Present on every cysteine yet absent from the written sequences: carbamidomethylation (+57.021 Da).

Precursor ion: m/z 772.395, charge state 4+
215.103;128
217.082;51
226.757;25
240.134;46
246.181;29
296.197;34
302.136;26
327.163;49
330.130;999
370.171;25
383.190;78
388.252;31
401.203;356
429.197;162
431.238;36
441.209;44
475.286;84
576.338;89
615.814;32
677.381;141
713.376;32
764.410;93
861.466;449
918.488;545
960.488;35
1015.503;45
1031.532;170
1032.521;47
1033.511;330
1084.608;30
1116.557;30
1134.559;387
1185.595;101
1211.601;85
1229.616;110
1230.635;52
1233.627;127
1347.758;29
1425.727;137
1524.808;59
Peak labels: 246.181 (y2 +VK) | 388.252 (y4 +AA) | 475.286 (y5 +S) | 576.338 (y6 +T) | 677.381 (y7 +T) | 764.410 (y8 +S) | 861.466 (y9 +P) | 431.238 (y9^2) | 918.488 (y10 +G) | 1033.511 (y11 +D) | 1134.559 (y12 +T) | 1233.627 (y13 +V) | 215.103 (b2 +VD) | 330.130 (b3 +D) | 429.197 (b4 +V) | 1015.503 (y11-H2O) | 1116.557 (y12-H2O) | 960.488 (y20-NH3^2) | 302.136 (a3) | 401.203 (a4) | 217.082 (internal TD) | 240.134 (internal PAA) | 296.197 (internal PVV) | 327.163 (internal PAAS) | 370.171 (internal ASNP) | 383.190 (internal DVPA) | 441.209 (internal PAASN)
Proposed peptide: VDDVPAASNPALHTAPTPVVTDGPSTTSAAVK
How sure: 90%
Close rivals: none found
Chemical formula: C133H216N36O48
Intensity explained: 83%
Cleavages seen: 14 of 31
Observed mass: 3085.551 Da
Residues the ladder does not order: V1-D2, P5-V19, V31-K32

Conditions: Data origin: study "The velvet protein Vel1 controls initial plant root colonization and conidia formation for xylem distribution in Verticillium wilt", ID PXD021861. Material from Verticillium dahliae JR2 was analysed. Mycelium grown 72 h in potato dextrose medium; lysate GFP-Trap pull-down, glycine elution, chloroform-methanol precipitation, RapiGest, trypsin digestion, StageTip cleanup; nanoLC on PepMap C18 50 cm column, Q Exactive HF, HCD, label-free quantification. Sample conditions: strain: JR2; material: mycelium; medium: potato dextrose medium; time: 72 h growth; extract: GFP-Trap affinity pull-down. For digestion, trypsin was used. Acquisition was done on Q Exactive HF. Fragments with a clear isotope pattern were recalculated as singly charged ions.